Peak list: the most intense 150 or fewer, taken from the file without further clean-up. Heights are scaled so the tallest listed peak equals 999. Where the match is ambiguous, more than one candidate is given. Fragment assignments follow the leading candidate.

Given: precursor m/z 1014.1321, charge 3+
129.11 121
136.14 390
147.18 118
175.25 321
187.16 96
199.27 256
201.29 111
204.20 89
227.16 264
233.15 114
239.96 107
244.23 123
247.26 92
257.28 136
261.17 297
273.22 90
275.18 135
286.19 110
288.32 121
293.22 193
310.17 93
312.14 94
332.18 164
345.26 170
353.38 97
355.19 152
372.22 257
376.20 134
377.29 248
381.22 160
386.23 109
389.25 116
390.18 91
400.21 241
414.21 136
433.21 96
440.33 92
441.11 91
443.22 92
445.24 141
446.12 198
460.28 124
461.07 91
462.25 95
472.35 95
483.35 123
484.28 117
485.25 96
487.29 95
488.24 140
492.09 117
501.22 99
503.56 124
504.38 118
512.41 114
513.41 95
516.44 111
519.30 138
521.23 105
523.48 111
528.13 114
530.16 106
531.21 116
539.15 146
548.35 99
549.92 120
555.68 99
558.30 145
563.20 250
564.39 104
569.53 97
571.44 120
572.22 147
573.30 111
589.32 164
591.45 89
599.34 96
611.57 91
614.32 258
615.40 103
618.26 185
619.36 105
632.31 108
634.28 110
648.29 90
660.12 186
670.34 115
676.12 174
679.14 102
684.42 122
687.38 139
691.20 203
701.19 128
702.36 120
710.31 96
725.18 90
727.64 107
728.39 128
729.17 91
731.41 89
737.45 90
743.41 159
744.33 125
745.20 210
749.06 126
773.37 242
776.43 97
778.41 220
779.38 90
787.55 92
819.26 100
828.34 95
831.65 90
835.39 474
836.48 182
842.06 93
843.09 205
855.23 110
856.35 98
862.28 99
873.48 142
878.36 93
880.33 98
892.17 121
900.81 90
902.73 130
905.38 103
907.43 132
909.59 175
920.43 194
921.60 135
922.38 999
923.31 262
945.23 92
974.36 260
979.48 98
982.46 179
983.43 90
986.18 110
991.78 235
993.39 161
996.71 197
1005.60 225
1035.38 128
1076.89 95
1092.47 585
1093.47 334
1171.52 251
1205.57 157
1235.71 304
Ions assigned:
  175.25 y1
  377.29 y3
  492.09 y4
  563.20 y5
  691.20 y6
  778.41 y7
  835.39 y8
  922.38 y9
  1035.38 y10
  1092.47 y11
  1205.57 y12
  261.17 b2
  376.20 b3
  632.31 b5
  745.20 b6
  873.48 b7
  974.36 b8
  564.39 y5 M+1
  779.38 y7 M+1
  836.48 y8 M+1
  923.31 y9 M+1
  1093.47 y11 M+1
Sequence: MEDQQLQTLGEVM[+15.9949]TNTLGISGSQADSDR
Reliability: firm
Modifications: oxidation on M13; Formula: C121H202N36O51S2; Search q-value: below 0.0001

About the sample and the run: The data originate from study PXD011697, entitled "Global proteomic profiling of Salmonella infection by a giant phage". Digestion protease: trypsin. Note that the instrument was Orbitrap Fusion Lumos. Fragment tolerance: 0.5 m/z.